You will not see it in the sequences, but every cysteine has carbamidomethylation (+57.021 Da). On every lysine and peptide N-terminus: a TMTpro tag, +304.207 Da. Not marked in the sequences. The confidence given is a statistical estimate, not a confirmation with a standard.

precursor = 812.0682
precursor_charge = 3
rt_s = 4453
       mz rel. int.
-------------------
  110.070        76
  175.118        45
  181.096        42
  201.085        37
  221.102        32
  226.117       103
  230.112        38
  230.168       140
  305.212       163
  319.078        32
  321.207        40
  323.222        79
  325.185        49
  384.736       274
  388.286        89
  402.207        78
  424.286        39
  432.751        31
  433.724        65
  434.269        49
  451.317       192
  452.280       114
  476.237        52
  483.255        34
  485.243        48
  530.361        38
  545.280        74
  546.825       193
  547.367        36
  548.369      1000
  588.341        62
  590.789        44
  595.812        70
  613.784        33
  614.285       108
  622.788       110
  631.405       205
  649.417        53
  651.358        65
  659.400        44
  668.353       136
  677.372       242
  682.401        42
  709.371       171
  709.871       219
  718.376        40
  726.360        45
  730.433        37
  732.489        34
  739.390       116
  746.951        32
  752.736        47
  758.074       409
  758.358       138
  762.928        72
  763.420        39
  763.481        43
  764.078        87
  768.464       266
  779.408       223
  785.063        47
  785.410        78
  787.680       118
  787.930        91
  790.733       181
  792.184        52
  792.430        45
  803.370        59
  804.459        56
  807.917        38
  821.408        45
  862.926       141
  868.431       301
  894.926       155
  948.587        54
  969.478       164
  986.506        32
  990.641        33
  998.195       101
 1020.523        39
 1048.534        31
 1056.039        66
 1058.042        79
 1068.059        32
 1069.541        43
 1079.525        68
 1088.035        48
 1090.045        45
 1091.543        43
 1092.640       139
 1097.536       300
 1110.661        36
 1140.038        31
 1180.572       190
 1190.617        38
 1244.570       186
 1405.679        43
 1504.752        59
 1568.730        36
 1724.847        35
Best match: FSEAETQM[Oxidation]PQVHT[Phospho]PK
Chance of being right: 0.99
Mods: oxidation on M8 and phosphorylation on T13
Chemical formula: C91[13C]14H167N22[15N]4O35PS
Theoretical neutral mass: 2433.1897 Da
Matched intensity: 54%
Cleavages seen: 11 of 14
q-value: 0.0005
Observed mass: 2433.183 Da
Specificity: one end was not made by the enzyme
Order not shown by the fragments: S2-E3, P9-Q10, H12-T13
Annotation:
ion	m/z
imm(H)	110.070
int EA	201.085
int PQ	226.117
int TQ	230.112
whole tag	305.212
int HT[Phospho]	319.078
int PQV	325.185
y4-H3PO4++	384.736
a1	424.286
y4++	433.724
y5-H3PO4++	434.269
y1	451.317
b1	452.280
y5++	483.255
y2-H2O	530.361
y7-H3PO4++	546.825
y2	548.369
y7++	595.812
y3-H3PO4	631.405
b3	668.353
b4	739.390
y4-H3PO4	768.464
p-H3PO4+++	779.408
p-CH4SO+++	790.733
b5	868.431
b13-H3PO4++	894.926
b6	969.478
a7	1069.541
b7-H2O	1079.525
y7-H3PO4	1092.640
b7	1097.536
b8-CH4SO	1180.572
y7	1190.617
b8	1244.570
b10-CH4SO	1405.679
b11-CH4SO	1504.752

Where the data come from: Recorded for this sample: fraction: 6. Protein digestion was performed with trypsin. Fragment ions were generated by HCD.